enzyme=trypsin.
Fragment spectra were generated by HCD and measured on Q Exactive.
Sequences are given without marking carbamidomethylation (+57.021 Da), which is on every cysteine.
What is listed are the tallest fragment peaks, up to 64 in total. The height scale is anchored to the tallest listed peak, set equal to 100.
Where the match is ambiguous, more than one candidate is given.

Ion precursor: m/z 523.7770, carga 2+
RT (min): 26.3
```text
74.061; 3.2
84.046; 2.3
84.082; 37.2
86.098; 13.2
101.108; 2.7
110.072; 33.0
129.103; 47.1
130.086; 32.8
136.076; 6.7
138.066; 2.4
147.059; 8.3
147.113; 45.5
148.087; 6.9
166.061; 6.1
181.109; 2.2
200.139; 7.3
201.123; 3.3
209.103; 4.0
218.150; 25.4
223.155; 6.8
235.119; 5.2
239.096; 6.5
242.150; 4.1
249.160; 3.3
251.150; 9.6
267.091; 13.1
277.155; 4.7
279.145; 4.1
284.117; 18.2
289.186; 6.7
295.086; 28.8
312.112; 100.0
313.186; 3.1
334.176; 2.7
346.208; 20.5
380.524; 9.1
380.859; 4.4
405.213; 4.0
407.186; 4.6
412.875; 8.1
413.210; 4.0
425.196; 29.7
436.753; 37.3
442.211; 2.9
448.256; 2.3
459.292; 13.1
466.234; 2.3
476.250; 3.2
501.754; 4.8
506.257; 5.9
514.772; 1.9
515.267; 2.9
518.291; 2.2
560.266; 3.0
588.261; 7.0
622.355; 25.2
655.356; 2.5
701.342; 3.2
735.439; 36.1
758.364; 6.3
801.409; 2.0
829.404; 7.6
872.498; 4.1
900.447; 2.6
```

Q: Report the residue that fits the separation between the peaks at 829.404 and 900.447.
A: The difference is 71.043, which corresponds to alanine (A), residue mass 71.037.

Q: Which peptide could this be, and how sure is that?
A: (carb)-MHLYLGAAK
Posterior probability: 0.85

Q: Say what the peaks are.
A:
147.113 y1 +K
218.150 y2 +A
289.186 y3 +A
346.208 y4 +G
459.292 y5 +L
622.355 y6 +Y
735.439 y7 +L
872.498 y8 +H
436.753 y8²⁺
312.112 b2 +(carb)-MH
425.196 b3 +L
588.261 b4 +Y
701.342 b5 +L
758.364 b6 +G
829.404 b7 +A
900.447 b8 +A
129.103 y1-H2O
130.086 y1-NH3
200.139 y2-H2O
201.123 y2-NH3
407.186 b3-H2O
147.059 a1
284.117 a2
560.266 a4
801.409 a7
514.772 precursor-H2O²⁺
515.267 precursor-NH3²⁺
223.155 internal HL-CO
242.150 internal LGA
249.160 internal LY-CO
251.150 internal HL
277.155 internal LY
313.186 internal LGAA
334.176 internal YLG
405.213 internal YLGA
84.082 imm. K-NH3
86.098 imm. L/I
101.108 imm. K
110.072 imm. H
136.076 imm. Y

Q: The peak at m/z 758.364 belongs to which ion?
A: m/z 758.364 represents b6, namely the first 6 residues (MHLYLG), charge 1+.